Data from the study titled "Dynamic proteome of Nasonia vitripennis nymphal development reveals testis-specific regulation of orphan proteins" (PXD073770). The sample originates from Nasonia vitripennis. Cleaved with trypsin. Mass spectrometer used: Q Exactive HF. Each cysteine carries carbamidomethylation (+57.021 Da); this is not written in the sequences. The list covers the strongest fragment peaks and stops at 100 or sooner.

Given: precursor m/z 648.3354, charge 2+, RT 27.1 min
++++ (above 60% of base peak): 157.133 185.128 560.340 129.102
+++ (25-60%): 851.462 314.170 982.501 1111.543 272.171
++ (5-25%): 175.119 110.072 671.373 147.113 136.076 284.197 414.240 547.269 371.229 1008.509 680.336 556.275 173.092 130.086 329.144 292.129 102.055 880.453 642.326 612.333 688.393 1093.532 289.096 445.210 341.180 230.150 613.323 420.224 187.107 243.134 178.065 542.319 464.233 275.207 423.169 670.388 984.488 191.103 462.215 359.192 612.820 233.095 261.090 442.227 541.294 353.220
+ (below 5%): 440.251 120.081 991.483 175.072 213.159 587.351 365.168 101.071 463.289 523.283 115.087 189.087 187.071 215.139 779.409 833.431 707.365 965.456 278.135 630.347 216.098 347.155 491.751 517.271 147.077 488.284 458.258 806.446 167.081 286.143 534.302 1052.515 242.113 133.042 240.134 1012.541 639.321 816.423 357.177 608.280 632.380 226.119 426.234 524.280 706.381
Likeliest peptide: ALEMYQPSTKK (confidence 0.99)
Formula: C57H94N14O18S
Theoretical neutral mass: 1294.6591 Da
Precursor mass error: -2.2 ppm
Intensity explained: 65%
Cleavages seen: 9 of 10
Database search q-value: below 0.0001
Source protein: Dipeptidyl peptidase 3 (100117644, A0A7M7H393)
Taxon: Nasonia vitripennis
Observed mass: 1294.656 Da
Order taken from the database: S8-T9
Identified fragments:
ion	m/z
y1	147.113
y2	275.207
y4	463.289
y5	560.340
y6	688.393
y7	851.462
y7++	426.234
y8	982.501
y8++	491.751
y9	1111.543
y9++	556.275
y10++	612.820
b2	185.128
b3	314.170
b4	445.210
b5	608.280
y1-H2O	129.102
y1-NH3	130.086
y6-H2O	670.388
y6-NH3	671.373
y9-H2O	1093.532
y9-H2O++	547.269
a2	157.133
int ST	189.087
int LE-CO	215.139
int QP	226.119
int TK	230.150
int EM-CO	233.095
int LE	243.134
int EM	261.090
int YQ	292.129
int MYQ	423.169
Q immonium	101.071
E immonium	102.055
Y immonium	136.076
y10++ M+1	613.323